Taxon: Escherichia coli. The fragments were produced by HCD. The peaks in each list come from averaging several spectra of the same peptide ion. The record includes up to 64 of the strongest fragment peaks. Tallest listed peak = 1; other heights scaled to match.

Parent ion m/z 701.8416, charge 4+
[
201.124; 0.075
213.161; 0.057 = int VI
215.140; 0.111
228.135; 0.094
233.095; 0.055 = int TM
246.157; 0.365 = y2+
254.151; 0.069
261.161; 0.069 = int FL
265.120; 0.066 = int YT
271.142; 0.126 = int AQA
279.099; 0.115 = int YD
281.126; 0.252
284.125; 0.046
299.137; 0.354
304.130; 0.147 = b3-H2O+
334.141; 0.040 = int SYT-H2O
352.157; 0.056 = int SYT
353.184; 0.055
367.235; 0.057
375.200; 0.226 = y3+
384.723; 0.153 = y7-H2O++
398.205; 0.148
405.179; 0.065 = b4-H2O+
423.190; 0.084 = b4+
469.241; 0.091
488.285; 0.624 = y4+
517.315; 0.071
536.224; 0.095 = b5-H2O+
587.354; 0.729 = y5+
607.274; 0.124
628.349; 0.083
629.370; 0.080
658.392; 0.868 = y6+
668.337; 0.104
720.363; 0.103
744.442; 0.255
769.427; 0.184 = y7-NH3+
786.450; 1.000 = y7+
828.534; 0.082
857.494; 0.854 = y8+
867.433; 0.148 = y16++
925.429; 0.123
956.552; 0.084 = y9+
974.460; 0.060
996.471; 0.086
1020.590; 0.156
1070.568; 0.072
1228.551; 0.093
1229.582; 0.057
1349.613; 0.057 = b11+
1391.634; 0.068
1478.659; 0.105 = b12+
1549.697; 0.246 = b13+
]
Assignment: ASYTMEFLKYDEAPSN[+0.9840]VAQAVIEAR
Confidence: 99%
Not ruled out: none found
Modified residues: deamidation on N16; Monoisotopic mass: 2803.3375 Da; Explained intensity: 69%; Cleavages seen: 13 of 24; Source protein: Elongation factor G (fusA, P0A6M8); Protein positions: 678-702; Residues whose order the peaks leave open: A1-T4, M5-K9, Y10-D11, P14-N16, A24-R25